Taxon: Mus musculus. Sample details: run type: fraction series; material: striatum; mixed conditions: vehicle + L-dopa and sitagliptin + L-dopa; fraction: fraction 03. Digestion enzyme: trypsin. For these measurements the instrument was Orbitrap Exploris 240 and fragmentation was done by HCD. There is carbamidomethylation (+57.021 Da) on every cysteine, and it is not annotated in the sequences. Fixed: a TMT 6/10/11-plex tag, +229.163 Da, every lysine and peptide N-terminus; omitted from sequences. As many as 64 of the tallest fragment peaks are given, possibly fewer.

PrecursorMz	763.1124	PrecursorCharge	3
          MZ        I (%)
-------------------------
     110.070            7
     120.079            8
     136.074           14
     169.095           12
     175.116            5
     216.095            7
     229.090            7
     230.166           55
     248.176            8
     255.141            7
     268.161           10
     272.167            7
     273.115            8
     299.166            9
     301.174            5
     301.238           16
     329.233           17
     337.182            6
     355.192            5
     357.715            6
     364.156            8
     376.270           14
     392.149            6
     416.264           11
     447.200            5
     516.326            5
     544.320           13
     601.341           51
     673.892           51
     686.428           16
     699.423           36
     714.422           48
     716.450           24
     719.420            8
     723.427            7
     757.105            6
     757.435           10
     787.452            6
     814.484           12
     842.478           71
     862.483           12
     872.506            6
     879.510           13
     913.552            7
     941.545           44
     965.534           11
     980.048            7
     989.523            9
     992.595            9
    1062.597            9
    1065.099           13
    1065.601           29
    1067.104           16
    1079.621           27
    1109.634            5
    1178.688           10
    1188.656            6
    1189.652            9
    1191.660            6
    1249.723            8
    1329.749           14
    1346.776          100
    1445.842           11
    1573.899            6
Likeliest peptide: VSQGLQVPAVSLYPSRK
How sure: 99%
Runners-up: none
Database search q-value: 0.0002
Source protein: Rap guanine nucleotide exchange factor 2 (Rapgef2, Q8CHG7)
Location: 1049-1065
Observed mass: 2286.315 Da
Residues the ladder does not order: P14-R16
Labelled peaks: {"136.074": "Imm-Y", "169.095": "internal PA", "216.095": "internal SQ", "230.166": "tag ion", "268.161": "internal VPA", "273.115": "internal SQG", "299.166": "internal QGL", "301.238": "a1", "329.233": "b1", "355.192": "internal PAVS", "376.270": "y1", "416.264": "b2", "516.326": "a3", "544.320": "b3", "601.341": "b4", "673.892": "y10++", "686.428": "a5", "699.423": "y4-NH3", "714.422": "b5", "716.450": "y4", "723.427": "y11++", "757.105": "parent-H2O+++", "757.435": "parent-NH3+++", "787.452": "y12++", "814.484": "a6", "842.478": "b6", "862.483": "y5-NH3", "872.506": "y14++", "879.510": "y5", "913.552": "a7", "941.545": "b7", "980.048": "y16++", "992.595": "y6", "1062.597": "y7-NH3", "1079.621": "y7", "1109.634": "b9", "1178.688": "y8", "1249.723": "y9", "1329.749": "y10-NH3", "1346.776": "y10", "1445.842": "y11", "1573.899": "y12"}